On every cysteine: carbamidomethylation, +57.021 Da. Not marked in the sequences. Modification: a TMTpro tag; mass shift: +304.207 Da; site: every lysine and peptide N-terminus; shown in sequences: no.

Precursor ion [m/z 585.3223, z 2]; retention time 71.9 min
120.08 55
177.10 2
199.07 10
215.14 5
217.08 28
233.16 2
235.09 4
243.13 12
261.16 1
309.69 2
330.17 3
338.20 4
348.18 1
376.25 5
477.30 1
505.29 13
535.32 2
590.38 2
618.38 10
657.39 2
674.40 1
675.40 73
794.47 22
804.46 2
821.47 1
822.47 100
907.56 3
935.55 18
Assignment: AELGFLES
ID confidence: 99%
Other contenders: none close
PTMs: only the fixed ones
Calculated monoisotopic mass: 1168.6300 Da
Precursor mass error: +0.0 ppm
Matched intensity: 94%
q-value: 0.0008
From protein: Geranylgeranyl transferase type-2 subunit alpha (Rabggta, Q9JHK4)
Protein positions: 91-98
Species: Mus musculus
Stretches of unproven order: E7-S8
Annotated peaks: b(5) = 822.47, b(4) = 675.40, imm. F = 120.08, y(2)-H2O = 217.08, a(5) = 794.47, b(6) = 935.55, b(2) = 505.29, internal EL = 243.13, b(3) = 618.38, internal EL-CO = 215.14, b(1) = 376.25, y(2) = 235.09, y(3)-H2O = 330.17, a(6) = 907.56, internal FL-CO = 233.16, b(4)-H2O = 657.39, b(5)-H2O = 804.46, a(3) = 590.38, internal FL = 261.16, a(2) = 477.30, y(3) = 348.18

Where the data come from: The sample was sourced from Mus musculus. Sample details: extract: streptavidin-enriched biotinylated proteins; fraction: fraction 4. Proteins were digested with trypsin. The fragmentation method was HCD.